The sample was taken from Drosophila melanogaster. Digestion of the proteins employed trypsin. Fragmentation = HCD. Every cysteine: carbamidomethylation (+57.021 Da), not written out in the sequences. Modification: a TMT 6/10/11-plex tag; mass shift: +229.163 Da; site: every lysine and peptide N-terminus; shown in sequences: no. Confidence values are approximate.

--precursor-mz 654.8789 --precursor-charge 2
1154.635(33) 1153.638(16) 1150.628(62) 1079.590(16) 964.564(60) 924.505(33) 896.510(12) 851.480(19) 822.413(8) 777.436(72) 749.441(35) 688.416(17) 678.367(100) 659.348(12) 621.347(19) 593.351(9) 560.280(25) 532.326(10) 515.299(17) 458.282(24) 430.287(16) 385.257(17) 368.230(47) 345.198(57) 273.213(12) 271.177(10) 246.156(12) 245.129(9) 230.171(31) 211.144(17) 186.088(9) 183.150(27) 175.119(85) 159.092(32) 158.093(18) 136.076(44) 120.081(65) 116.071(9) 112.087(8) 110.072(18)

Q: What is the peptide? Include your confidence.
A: {"DLYGVFPLR": "secure, 99%"}

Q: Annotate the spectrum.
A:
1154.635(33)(?) 1153.638(16)(?) 1150.628(62)(?) 1079.590(16)(?) 964.564(60)(y8) 924.505(33)(b6) 896.510(12)(a6) 851.480(19)(y7) 822.413(8)(?) 777.436(72)(b5) 749.441(35)(a5) 688.416(17)(y6) 678.367(100)(b4) 659.348(12)(?) 621.347(19)(b3) 593.351(9)(a3) 560.280(25)(?) 532.326(10)(y4) 515.299(17)(y4-NH3) 458.282(24)(b2) 430.287(16)(a2) 385.257(17)(y3) 368.230(47)(y3-NH3) 345.198(57)(b1) 273.213(12)(?) 271.177(10)(y2-NH3) 246.156(12)(?) 245.129(9)(int FP) 230.171(31)(tag ion) 211.144(17)(int PL) 186.088(9)(?) 183.150(27)(int PL-CO) 175.119(85)(y1) 159.092(32)(?) 158.093(18)(y1-NH3) 136.076(44)(imm Y) 120.081(65)(imm F) 116.071(9)(?) 112.087(8)(imm R-NH3) 110.072(18)(?)

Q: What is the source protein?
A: DNA topoisomerase 2 (Top2, P15348), residues 459 to 467.

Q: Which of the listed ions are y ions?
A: y1, y3, y4, y6, y7 and y8.

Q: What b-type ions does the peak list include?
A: b1, b2, b3, b4, b5 and b6.

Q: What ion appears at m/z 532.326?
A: That's y4 at m/z 532.326, in other words the last 4 residues (FPLR), charge 1+.